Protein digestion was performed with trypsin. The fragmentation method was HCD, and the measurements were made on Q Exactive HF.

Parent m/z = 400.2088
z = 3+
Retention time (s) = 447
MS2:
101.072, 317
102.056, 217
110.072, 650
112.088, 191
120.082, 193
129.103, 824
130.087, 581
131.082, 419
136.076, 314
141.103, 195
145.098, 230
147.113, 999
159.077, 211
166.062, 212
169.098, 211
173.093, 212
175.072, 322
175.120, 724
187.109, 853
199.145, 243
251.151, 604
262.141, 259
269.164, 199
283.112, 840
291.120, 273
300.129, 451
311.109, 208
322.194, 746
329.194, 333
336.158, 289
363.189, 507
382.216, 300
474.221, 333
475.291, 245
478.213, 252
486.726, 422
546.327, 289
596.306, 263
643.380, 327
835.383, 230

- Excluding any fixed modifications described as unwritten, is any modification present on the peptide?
  No, nothing to report.

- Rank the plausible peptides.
  ILHENTQTDK (99%)

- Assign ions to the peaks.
  - imm Q, 101.072
- imm E, 102.056
- imm H, 110.072
- y1-H2O, 129.103
- y1-NH3, 130.087
- y1, 147.113
- y3-H2O^2+, 173.093
- y2, 262.141
- y3, 363.189
- y4-NH3, 474.221
- y8-NH3^2+, 478.213
- y8^2+, 486.726
- y7, 835.383

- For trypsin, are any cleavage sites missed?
  Missed sites: 0.

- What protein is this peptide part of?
  Monofunctional C1-tetrahydrofolate synthase, mitochondrial (MTHFD1L, Q6UB35), residues 507 to 516.